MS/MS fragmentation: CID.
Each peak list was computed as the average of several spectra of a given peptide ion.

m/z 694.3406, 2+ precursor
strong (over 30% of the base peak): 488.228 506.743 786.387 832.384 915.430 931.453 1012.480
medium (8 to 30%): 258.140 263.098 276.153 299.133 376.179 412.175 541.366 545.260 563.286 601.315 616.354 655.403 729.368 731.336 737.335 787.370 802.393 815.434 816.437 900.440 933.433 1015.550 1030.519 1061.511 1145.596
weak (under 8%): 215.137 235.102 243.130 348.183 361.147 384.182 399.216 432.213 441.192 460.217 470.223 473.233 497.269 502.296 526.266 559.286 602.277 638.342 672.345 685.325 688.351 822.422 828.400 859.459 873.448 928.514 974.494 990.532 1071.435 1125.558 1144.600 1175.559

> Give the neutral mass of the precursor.
It is 1386.667 Da, since (m/z − 1.00728) × 2 gives that value.

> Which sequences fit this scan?
  FDLPEGGAIPDEK | 0.99

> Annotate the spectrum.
{"235.102": "a_2+", "258.140": "y_2-H2O+", "263.098": "b_2+", "276.153": "y_2+", "348.183": "a_3+", "376.179": "b_3+", "412.175": "internal-PEGGA", "470.223": "y_4-H2O+", "473.233": "b_4+", "488.228": "y_4+", "506.743": "y_10++", "563.286": "y_11++", "601.315": "y_5+", "602.277": "b_5+", "672.345": "y_6+", "685.325": "p-H2O++", "729.368": "y_7+", "786.387": "y_8+", "900.440": "b_9+", "915.430": "y_9+", "1012.480": "y_10+", "1125.558": "y_11+"}

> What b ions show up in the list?
b2, b3, b4, b5 and b9.

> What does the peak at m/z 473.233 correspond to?
The peak at m/z 473.233 is the ion b_4+, which here means the first 4 residues (FDLP), charge 1+.

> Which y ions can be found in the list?
y2, y4, y5, y6, y7, y8, y9, y10 and y11.